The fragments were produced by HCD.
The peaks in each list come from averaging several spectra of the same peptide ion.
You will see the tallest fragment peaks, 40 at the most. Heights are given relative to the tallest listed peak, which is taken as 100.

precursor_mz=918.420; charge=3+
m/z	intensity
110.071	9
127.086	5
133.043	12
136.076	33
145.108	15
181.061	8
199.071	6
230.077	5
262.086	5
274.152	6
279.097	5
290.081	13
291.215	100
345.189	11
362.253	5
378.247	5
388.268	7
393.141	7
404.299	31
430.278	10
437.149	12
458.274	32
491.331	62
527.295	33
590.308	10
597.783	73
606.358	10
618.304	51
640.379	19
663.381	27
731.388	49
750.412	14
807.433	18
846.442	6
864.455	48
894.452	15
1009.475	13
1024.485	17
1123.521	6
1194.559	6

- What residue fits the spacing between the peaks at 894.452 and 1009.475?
  The separation is 115.023, consistent with aspartate (D) at residue mass 115.027.

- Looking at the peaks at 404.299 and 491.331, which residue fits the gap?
  The interval measures 87.032 and matches serine (S), residue mass 87.032.

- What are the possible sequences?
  {"[+144.1021]-EALC[+57.0215]IYDNAVC[+57.0215]EFC[+57.0215]GGSGDSLK[+144.1021]": "99%"}

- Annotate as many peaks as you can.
  133.043 immonium C(cam) | 136.076 immonium Y | 145.108 intact tag | 230.077 int DN | 262.086 int C[+57.0215]E-28 | 274.152 b1 | 279.097 int YD | 290.081 int C[+57.0215]E | 291.215 y1 | 345.189 b2 | 393.141 int YDN | 404.299 y2 | 430.278 a3 | 437.149 int C[+57.0215]EF | 458.274 b3 | 491.331 y3 | 590.308 a4 | 606.358 y4 | 618.304 b4 | 663.381 y5 | 731.388 b5 | 750.412 y6 | 807.433 y7 | 846.442 y8-18 | 864.455 y8 | 894.452 b6 | 1009.475 b7 | 1024.485 y9 | 1123.521 b8 | 1194.559 b9

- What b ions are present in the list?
  b1, b2, b3, b4, b5, b6, b7, b8 and b9.